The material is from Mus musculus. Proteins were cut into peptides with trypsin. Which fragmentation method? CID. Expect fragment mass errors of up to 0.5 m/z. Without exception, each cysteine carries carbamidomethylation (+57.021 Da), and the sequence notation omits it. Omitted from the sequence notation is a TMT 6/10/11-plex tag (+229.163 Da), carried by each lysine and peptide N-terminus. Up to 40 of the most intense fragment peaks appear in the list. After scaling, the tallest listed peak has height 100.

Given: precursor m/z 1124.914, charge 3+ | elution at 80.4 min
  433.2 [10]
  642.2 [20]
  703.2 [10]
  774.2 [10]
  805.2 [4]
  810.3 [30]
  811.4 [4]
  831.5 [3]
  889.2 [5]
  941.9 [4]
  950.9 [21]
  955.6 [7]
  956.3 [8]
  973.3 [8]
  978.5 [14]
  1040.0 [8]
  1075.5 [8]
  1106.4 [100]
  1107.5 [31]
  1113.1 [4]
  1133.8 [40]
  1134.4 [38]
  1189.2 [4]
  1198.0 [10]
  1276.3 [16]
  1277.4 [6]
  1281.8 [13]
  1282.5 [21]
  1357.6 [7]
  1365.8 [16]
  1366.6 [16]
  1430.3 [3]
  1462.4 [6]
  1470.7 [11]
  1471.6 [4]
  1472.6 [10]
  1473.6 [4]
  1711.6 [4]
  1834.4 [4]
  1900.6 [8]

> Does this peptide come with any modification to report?
No, nothing to report.

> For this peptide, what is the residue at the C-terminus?
Lysine (K)

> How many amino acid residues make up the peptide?
Its length is 32 residues.

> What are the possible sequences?
GNLQPAPAQPPGDPAAQASVSNGEDAGGGVGK, probability 0.99

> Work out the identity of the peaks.
433.2 [y2]; 703.2 [y6]; 774.2 [y7]; 1075.5 [y10]; 1276.3 [y12]; 1462.4 [y14]; 831.5 [y16^2+]; 1900.6 [y19]; 950.9 [y19^2+]; 1133.8 [y23^2+]; 1198.0 [y24^2+]; 1281.8 [y26^2+]; 1366.6 [y28^2+]; 1430.3 [y29^2+]; 642.2 [b4]; 810.3 [b6]; 978.5 [b8]; 1106.4 [b9]; 1472.6 [b13]; 1711.6 [b16]; 956.3 [b18^2+]; 1470.7 [b30^2+]; 941.9 [y19-H2O^2+]; 1040.0 [b20-H2O^2+]; 811.4 [b6 13C]; 1107.5 [b9 13C]; 1277.4 [y12 13C]; 1473.6 [b13 13C]